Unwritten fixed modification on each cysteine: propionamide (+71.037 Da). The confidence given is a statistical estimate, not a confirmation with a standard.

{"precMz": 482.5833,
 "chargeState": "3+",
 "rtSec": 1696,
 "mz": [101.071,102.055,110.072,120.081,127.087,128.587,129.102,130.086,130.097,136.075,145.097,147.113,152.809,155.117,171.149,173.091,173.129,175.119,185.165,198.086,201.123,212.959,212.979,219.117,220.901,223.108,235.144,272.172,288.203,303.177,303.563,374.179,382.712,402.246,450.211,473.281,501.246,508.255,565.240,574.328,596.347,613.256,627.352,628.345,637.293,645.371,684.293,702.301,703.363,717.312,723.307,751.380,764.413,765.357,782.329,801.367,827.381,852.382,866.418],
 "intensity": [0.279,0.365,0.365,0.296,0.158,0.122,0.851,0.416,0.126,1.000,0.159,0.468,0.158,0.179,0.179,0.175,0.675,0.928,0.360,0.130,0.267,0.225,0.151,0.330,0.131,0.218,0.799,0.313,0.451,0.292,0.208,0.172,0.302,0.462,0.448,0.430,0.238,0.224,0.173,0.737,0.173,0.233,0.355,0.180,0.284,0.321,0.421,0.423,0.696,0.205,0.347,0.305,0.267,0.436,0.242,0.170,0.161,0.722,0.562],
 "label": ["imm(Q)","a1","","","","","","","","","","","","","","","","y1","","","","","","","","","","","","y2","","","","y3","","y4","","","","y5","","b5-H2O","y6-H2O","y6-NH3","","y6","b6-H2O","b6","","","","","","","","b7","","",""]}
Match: ETDREAVATAVQR
Match confidence: confident
Molecular formula: C58H100N20O23
Calculated mass: 1444.7270 Da
Mass error: +0.7 ppm
Explained intensity: 27%
Backbone bonds with an ion: 7 of 12
Source protein: Exocyst complex component 3 (EXOC3, Q0V8C2)
Organism: Bos taurus
Order not fixed by the main ion series: E1-A6

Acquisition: Biological source: Bos taurus. Sample details: strain: German Holstein; material: kidney cortex and medulla; medium: total mixed ration, 15% crude protein. Enzyme: trypsin. Instrument of acquisition: Q Exactive HF.